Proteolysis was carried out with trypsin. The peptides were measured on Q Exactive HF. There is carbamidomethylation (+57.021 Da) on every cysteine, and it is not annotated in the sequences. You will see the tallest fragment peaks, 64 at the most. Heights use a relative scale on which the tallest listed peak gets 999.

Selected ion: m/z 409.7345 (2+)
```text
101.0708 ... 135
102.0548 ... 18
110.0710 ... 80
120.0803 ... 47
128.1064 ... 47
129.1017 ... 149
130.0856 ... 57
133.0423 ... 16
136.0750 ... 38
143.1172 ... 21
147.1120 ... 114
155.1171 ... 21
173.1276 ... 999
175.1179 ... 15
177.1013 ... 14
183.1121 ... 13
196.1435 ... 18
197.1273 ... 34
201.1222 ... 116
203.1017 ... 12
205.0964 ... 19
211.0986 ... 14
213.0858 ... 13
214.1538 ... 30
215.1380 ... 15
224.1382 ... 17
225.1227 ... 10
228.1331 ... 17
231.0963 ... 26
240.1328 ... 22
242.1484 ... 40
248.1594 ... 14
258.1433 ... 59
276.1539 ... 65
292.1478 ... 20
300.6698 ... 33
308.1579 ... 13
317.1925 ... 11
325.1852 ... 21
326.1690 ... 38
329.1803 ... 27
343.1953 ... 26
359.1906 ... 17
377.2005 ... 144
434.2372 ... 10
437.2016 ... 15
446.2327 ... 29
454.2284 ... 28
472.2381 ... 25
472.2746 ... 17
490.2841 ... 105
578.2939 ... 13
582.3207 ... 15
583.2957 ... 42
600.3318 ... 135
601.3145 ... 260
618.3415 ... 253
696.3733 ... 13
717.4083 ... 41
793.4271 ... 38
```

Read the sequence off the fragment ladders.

The precursor at m/z 409.7345 with charge 2+ has a neutral mass of 817.454 Da.

Series: y; read from: C-terminus; start: water plus a proton (19.018):
y1 147.1120: +128.0942 = K
y2 276.1539: +129.0419 = E
y3 377.2005: +101.0466 = T
y4 490.2841: +113.0836 = L/I
y5 618.3415: +128.0574 = Q
y6 717.4083: +99.0668 = V
Mass difference, last y ion to MH+: 101.05 = T

Series: b; read from: N-terminus; start: a proton (1.007):
b2 201.1222: +200.1149 = a gap consistent with L/I + S, or T + V
b3 329.1803: +128.0581 = Q

We match the spectrum to TVQLTEK, calculated mass 817.455 Da. Note that the steps do not separate L from I.

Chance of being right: 99%
Matched peaks: 101.0708 Q immonium | 102.0548 E immonium | 129.1017 y1-H2O | 130.0856 y1-NH3 | 147.1120 y1 | 173.1276 a2 | 183.1121 b2-H2O | 197.1273 internal LT-H2O | 201.1222 b2 | 203.1017 internal TE-CO | 213.0858 internal TE-H2O | 214.1538 internal QL-CO | 215.1380 internal LT | 228.1331 internal VQ | 231.0963 internal TE | 242.1484 internal QL | 258.1433 y2-H2O | 276.1539 y2 | 300.6698 y5-H2O 2+ | 325.1852 internal QLT-H2O | 329.1803 b3 | 343.1953 internal QLT | 359.1906 y3-H2O | 377.2005 y3 | 472.2381 internal QLTE | 472.2746 y4-H2O | 490.2841 y4 | 600.3318 y5-H2O | 601.3145 y5-NH3 | 618.3415 y5 | 717.4083 y6